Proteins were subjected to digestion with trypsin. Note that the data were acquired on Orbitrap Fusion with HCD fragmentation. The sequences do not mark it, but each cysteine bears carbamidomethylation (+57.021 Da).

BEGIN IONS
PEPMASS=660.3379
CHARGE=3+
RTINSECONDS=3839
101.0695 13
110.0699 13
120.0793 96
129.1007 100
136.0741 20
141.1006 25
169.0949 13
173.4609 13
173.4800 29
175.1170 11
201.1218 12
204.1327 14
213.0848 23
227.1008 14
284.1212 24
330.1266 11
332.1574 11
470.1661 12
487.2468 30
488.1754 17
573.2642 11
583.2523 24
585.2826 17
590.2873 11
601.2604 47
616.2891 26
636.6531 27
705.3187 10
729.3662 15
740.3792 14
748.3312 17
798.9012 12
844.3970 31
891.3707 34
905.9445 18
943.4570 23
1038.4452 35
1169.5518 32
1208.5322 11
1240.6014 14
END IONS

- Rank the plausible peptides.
  * APDVDIKAPEVDIEGPEGK - 0.99

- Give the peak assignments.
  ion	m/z
y(1)-H2O	129.1007
y(11)	1169.5518
y(8)	844.3970
y(5)	487.2468
y(18)^3	636.6531
y(6)	616.2891
a(2)	141.1006
b(3)	284.1212
y(9)	943.4570
y(17)^2	905.9445
y(11)^2	585.2826
y(7)	729.3662
y(2)	204.1327
y(12)	1240.6014
b(2)	169.0949
y(15)^2	798.9012
int. DVD	330.1266